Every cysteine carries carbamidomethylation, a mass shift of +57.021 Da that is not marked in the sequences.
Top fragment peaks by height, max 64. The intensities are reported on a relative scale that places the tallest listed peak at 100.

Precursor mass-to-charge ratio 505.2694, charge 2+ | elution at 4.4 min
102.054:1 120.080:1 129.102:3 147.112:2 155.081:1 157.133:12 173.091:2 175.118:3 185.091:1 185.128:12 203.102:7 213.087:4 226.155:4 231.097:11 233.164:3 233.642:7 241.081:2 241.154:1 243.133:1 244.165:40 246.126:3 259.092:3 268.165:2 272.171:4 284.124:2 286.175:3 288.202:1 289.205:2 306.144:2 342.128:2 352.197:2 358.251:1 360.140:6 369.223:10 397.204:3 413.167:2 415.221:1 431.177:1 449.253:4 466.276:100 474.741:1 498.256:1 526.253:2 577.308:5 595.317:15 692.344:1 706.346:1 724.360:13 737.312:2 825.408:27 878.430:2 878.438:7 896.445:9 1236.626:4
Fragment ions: 175.118 [y1 +R], 272.171 [y2 +P], 369.223 [y3 +P], 466.276 [y4 +P], 233.642 [y4++], 595.317 [y5 +E], 724.360 [y6 +E], 825.408 [y7 +T], 896.445 [y8 +A], 185.128 [b2 +LA], 286.175 [b3 +T], 415.221 [b4 +E], 352.197 [y3-NH3], 449.253 [y4-NH3], 577.308 [y5-H2O], 706.346 [y6-H2O], 878.438 [y8-H2O], 268.165 [b3-H2O], 397.204 [b4-H2O], 526.253 [b5-H2O], 157.133 [a2], 155.081 [int(AT-H2O)], 173.091 [int(AT)], 203.102 [int(TE-CO)], 213.087 [int(TE-H2O)], 231.097 [int(TE)], 241.081 [int(EE-H2O)], 259.092 [int(EE)], 342.128 [int(TEE-H2O)], 360.140 [int(TEE)], 431.177 [int(ATEE)], 102.054 [imm(E)]
Leading candidate: LATEEPPPR [secure]
Formula: C44H72N12O15
Intensity explained: 78%
Bond coverage: 8 of 8
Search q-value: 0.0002
Neutral mass: 1008.524 Da
Residues whose order the peaks leave open: none

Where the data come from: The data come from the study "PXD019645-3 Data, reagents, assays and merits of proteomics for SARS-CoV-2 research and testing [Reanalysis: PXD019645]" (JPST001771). Experimental condition: material: cells. The peptides result from digestion with trypsin. Instrument for these spectra: Orbitrap Fusion Lumos.